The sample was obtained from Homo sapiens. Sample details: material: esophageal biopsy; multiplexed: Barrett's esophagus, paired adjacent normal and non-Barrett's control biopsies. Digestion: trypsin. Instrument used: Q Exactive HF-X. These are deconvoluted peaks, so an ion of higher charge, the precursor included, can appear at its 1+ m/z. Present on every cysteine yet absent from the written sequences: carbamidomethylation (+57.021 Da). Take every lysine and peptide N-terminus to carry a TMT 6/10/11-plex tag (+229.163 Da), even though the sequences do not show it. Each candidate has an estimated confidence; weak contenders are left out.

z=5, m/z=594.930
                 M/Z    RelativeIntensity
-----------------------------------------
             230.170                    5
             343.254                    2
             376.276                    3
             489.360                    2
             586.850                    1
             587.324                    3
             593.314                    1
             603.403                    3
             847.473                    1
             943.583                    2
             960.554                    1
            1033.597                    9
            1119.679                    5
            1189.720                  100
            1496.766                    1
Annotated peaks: 376.276 = y1 | 1119.679 = y6 | 593.314 = b3 | 1496.766 = b9 | 230.170 = cleaved tag
Possible identities:
#1 FSEENSKTDQNLGKAEEK	0.60
Precursor neutral mass: 2969.614 Da